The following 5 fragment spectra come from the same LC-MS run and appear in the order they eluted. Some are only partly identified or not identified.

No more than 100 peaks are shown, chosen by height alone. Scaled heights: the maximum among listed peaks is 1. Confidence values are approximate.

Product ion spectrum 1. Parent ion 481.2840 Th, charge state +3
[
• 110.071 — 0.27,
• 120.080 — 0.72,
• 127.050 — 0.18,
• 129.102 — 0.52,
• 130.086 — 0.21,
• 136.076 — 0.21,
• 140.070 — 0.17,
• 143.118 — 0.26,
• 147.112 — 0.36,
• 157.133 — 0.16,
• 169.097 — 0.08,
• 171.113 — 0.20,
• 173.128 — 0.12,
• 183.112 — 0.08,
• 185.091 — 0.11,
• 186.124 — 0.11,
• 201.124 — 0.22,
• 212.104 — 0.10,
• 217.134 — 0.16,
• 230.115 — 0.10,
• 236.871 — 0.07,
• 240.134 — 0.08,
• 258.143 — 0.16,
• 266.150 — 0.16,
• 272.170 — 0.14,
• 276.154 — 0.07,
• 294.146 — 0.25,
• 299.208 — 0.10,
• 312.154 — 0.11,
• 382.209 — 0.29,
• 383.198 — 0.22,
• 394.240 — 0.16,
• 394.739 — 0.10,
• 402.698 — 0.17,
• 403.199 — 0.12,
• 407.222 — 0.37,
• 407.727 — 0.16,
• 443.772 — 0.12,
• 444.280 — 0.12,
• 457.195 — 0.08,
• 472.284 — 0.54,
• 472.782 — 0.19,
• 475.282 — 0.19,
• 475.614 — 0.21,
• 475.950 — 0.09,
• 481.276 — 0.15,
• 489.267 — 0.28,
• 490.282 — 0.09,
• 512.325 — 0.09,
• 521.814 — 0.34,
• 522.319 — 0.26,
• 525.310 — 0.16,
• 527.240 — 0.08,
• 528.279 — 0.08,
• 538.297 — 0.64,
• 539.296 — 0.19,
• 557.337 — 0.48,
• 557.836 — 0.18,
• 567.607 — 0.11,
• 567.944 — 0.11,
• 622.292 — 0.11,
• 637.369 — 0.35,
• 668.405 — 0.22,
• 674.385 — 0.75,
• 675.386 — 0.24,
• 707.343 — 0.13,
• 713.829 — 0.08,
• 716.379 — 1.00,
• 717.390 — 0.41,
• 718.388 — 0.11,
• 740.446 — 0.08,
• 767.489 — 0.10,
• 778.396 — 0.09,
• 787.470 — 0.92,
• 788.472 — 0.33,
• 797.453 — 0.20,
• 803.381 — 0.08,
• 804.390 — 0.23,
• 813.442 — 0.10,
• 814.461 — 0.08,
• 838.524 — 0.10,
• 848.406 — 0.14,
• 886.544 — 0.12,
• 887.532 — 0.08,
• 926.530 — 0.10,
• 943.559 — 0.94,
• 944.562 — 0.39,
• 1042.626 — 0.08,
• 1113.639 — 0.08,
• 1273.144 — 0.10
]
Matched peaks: 129.102 [y(1)-H2O] | 130.086 [y(1)-NH3] | 143.118 [int VA-CO] | 147.112 [y(1)] | 171.113 [int VA] | 173.128 [int TV-CO] | 183.112 [int TV-H2O] | 201.124 [int TV] | 212.104 [b(2)-H2O] | 230.115 [b(2)] | 258.143 [y(2)-H2O] | 276.154 [y(2)] | 299.208 [int IK[Carbamidomethyl]] | 312.154 [b(3)-NH3] | 382.209 [b(4)-H2O] | 383.198 [b(4)-NH3] | 394.240 [y(6)++] | 394.739 [y(6)++ M+1] | 443.772 [y(7)++] | 472.284 [y(8)++] | 472.782 [y(8)++ M+1] | 475.282 [prec-H2O+++] | 475.614 [prec-NH3+++] | 475.950 [prec-NH3+++ M+1] | 489.267 [y(4)] | 521.814 [y(9)++] | 522.319 [y(9)++ M+1] | 525.310 [b(10)-H2O++] | 528.279 [int K[Carbamidomethyl]NVE] | 538.297 [b(6)-H2O] | 539.296 [b(6)-H2O M+1] | 557.337 [y(10)++] | 557.836 [y(10)++ M+1] | 637.369 [b(7)-H2O] | 674.385 [y(5)] | 675.386 [y(5) M+1] | 787.470 [y(6)] | 788.472 [y(6) M+1] | 886.544 [y(7)] | 926.530 [y(8)-NH3] | 943.559 [y(8)] | 944.562 [y(8) M+1] | 1042.626 [y(9)]
Sequence: QTVAVGVIK[Carbamidomethyl]NVEK, probability 0.90

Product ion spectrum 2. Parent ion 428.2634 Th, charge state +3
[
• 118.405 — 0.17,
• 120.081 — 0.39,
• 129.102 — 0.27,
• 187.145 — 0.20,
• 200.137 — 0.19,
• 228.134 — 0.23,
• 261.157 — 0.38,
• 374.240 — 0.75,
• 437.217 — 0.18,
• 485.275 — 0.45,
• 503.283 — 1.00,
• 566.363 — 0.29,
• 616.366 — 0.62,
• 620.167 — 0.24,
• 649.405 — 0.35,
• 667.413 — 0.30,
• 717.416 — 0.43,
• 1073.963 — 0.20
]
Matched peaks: 129.102 [y(1)-H2O] | 200.137 [a(2)] | 228.134 [b(2)] | 261.157 [y(3)] | 374.240 [y(4)] | 485.275 [y(5)-H2O] | 503.283 [y(5)] | 566.363 [b(5)] | 616.366 [y(6)] | 649.405 [b(6)-H2O] | 667.413 [b(6)] | 717.416 [y(7)]
Sequence: [Carbamidomethyl]-GIKPITLELGGK, probability 0.60; else GIK[Carbamidomethyl]PITLELGGK, probability 0.10

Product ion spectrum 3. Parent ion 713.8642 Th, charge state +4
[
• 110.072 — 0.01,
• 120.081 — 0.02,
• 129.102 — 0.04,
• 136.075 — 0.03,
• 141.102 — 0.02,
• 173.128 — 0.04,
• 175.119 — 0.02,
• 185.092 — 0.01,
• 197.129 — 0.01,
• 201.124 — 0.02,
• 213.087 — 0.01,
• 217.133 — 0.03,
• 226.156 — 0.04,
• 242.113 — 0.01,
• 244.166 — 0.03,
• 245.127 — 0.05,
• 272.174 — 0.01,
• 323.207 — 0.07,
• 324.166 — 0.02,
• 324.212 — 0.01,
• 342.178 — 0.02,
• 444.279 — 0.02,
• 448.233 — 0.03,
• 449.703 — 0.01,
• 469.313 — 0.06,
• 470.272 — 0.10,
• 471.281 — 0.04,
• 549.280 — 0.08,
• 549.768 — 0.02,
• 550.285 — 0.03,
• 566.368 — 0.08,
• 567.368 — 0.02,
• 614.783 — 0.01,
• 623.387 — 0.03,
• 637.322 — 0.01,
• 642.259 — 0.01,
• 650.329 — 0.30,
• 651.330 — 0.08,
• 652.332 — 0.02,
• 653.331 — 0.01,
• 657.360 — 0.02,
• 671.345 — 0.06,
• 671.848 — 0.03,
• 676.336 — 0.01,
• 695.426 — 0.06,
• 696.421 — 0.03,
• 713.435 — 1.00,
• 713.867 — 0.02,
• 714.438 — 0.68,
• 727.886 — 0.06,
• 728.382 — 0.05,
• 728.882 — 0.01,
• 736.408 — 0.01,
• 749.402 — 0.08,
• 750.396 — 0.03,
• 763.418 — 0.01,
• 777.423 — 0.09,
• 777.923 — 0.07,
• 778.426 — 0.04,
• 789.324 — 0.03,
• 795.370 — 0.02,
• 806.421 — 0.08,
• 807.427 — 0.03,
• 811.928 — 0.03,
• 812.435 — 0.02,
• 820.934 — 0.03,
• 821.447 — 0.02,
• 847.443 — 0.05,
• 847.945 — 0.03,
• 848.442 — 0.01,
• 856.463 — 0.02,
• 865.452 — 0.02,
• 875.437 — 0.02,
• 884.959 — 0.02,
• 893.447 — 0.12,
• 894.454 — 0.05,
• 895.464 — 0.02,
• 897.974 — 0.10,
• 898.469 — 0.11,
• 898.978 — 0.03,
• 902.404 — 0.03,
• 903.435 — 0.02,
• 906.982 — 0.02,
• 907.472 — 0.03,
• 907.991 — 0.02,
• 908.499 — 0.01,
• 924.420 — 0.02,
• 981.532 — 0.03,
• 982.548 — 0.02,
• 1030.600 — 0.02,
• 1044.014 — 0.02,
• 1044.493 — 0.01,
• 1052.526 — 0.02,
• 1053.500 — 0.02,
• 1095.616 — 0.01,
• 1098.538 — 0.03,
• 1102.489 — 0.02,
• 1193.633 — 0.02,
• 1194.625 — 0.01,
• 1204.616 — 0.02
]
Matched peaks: 110.072 [immonium H] | 136.075 [immonium Y] | 173.128 [int VT-CO] | 175.119 [y(1)] | 201.124 [int VT] | 444.279 [b(4)] | 448.233 [y(3)] | 549.280 [y(4)] | 550.285 [y(4) M+1] | 650.329 [y(5)] | 651.330 [y(5) M+1] | 652.332 [y(5) M+2] | 653.331 [y(5) M+3] | 671.345 [b(12)++] | 671.848 [b(12)++ M+1] | 713.867 [prec++++] | 727.886 [b(13)++] | 728.382 [b(13)++ M+1] | 728.882 [b(13)++ M+2] | 749.402 [y(6)] | 777.423 [b(14)++] | 777.923 [b(14)++ M+1] | 778.426 [b(14)++ M+2] | 806.421 [y(7)] | 807.427 [y(7) M+1] | 811.928 [b(15)-H2O++] | 812.435 [b(15)-H2O++ M+1] | 820.934 [b(15)++] | 847.443 [b(16)-H2O++] | 847.945 [b(16)-H2O++ M+1] | 848.442 [b(16)-H2O++ M+2] | 856.463 [b(16)++] | 875.437 [y(8)-H2O] | 893.447 [y(8)] | 894.454 [y(8) M+1] | 895.464 [y(8) M+2] | 897.974 [b(17)-H2O++] | 898.469 [b(17)-H2O++ M+1] | 898.978 [b(17)-H2O++ M+2] | 906.982 [b(17)++] | 1044.014 [b(20)-NH3++] | 1052.526 [b(20)++] | 1204.616 [b(11)]
Sequence: KLTTPTYGDLNHLVSATM[Oxidation]SGVTTC[Carbamidomethyl]LR, probability 0.99

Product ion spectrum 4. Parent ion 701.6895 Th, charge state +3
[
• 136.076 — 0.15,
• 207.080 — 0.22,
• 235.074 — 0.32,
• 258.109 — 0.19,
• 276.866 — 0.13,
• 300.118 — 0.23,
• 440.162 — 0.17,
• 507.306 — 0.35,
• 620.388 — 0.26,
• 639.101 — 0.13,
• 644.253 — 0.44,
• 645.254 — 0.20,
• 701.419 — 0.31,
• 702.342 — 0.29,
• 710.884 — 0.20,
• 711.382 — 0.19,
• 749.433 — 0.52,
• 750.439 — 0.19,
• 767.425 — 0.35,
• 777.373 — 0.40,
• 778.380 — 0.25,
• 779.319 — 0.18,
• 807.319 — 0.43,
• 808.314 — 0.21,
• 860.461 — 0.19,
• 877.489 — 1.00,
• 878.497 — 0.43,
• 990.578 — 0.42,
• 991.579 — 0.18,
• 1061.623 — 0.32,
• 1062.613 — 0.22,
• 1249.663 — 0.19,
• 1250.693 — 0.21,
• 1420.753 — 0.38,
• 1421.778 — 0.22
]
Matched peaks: 207.080 [a(2)] | 235.074 [b(2)] | 258.109 [b(3)-CH4SO] | 507.306 [y(3)] | 620.388 [y(4)] | 710.884 [y(12)++] | 711.382 [y(12)++ M+1] | 749.433 [y(5)] | 750.439 [y(5) M+1] | 767.425 [y(13)++] | 860.461 [y(6)-NH3] | 877.489 [y(6)] | 878.497 [y(6) M+1] | 990.578 [y(7)] | 991.579 [y(7) M+1] | 1061.623 [y(8)] | 1420.753 [y(12)]
Sequence: M[Oxidation]SSTFIGNSTAIQELFK[Carbamidomethyl]R, probability 0.70

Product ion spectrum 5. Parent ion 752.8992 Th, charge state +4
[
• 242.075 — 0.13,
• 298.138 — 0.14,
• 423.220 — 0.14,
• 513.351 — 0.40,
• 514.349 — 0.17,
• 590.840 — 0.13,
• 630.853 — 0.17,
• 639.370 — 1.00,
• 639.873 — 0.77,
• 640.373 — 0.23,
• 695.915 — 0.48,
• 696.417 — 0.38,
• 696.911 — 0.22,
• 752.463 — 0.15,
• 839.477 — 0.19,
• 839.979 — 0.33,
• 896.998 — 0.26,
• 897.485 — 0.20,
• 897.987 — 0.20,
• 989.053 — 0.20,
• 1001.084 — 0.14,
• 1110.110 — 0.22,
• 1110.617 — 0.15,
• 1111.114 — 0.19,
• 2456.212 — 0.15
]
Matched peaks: 242.075 [b(3)-H2O] | 513.351 [y(4)] | 590.840 [y(10)++] | 630.853 [y(11)-NH3++] | 639.370 [y(11)++] | 639.873 [y(11)++ M+1] | 640.373 [y(11)++ M+2] | 695.915 [y(12)++] | 696.417 [y(12)++ M+1] | 839.477 [y(14)++] | 839.979 [y(14)++ M+1] | 896.998 [y(15)++] | 989.053 [y(17)++] | 1110.110 [y(19)++] | 1110.617 [y(19)++ M+1] | 1111.114 [y(19)++ M+2]
Sequence: DGSASGTTLLEALDC[Propionamide]ILPPTRPTDKPLR, probability 0.40

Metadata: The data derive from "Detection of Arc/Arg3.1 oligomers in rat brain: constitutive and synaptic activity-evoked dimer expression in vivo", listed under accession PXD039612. The sample was prepared from Rattus norvegicus. The study asks whether Arc/Arg3.1 forms oligomers in mammalian brain, using in situ crosslinking, Arc immunoprecipitation and SDS-PAGE. Gel bands matching Arc monomer, dimer or oligomer sizes were excised and analysed by LC-MS/MS to confirm Arc in them. Dentate gyrus tissue after LTP induction in rats was compared with contralateral control tissue by immunoblotting. Enzymatic digestion was performed using trypsin. Measured on Orbitrap Exploris 480 (HCD).